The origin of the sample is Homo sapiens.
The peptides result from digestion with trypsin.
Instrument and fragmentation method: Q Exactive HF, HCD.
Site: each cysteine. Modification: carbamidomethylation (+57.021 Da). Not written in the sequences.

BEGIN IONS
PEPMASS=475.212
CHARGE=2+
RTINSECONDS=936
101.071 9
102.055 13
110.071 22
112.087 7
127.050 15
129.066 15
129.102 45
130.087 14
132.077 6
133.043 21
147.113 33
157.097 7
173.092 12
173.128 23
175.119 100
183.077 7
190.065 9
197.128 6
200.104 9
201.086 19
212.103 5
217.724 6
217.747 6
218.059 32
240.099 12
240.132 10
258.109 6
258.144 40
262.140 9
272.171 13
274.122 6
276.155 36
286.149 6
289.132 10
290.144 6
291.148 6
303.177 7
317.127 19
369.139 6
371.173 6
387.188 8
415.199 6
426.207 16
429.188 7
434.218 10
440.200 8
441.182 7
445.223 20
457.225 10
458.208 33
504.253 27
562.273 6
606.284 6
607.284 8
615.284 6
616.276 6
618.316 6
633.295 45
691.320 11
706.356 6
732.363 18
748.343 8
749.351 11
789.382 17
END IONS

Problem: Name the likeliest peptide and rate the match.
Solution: CGVETNNR
Probability: 99%
Other candidates: none close

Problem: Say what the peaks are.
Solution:
175.119  y1
633.295  y5
218.059  b2
504.253  y4
133.043  a1
317.127  b3
732.363  y6
789.382  y7
102.055  imm E
289.132  a3
190.065  a2
387.188  internal GVET
112.087  imm R-NH3
615.284  y5-H2O

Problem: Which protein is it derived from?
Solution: Rabphilin-3A (RPH3A, Q9Y2J0), residues 126 to 133.

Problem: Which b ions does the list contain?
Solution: b2 and b3.

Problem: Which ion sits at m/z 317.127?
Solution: m/z 317.127 represents b3, namely the first 3 residues (CGV), charge 1+.